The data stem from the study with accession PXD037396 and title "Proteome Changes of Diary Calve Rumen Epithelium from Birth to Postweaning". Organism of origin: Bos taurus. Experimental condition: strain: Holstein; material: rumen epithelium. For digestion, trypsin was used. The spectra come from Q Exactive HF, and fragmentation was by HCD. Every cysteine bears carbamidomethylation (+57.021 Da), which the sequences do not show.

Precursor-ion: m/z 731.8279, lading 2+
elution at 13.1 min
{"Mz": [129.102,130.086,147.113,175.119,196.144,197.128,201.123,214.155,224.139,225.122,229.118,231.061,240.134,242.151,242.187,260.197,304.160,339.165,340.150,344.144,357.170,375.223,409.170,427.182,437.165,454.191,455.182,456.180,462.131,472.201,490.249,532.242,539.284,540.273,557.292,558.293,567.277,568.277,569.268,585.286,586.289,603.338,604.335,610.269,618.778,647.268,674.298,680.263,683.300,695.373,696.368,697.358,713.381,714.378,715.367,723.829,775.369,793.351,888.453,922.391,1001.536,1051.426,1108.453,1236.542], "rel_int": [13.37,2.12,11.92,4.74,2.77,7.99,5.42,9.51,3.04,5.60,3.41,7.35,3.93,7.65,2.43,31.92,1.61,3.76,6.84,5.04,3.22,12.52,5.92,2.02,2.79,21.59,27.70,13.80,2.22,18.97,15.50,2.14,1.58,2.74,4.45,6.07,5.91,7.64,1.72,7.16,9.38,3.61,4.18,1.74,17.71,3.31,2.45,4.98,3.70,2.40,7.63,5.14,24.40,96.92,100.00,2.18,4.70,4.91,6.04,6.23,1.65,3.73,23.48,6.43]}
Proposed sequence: GDECILKDNNER
How sure: 0.90
Explained intensity: 4%
Cleavages seen: 7 of 11
Protein match: Desmoplakin (DSP, E1BKT9)
Residues: 489-500
Neutral mass: 1461.641 Da
Order not shown by the fragments: G1-C4
Annotated peaks: y1 = 175.119, y2 = 304.160, y4 = 532.242, y5 = 647.268, y6 = 775.369, y7 = 888.453, y8 = 1001.536, b4 = 462.131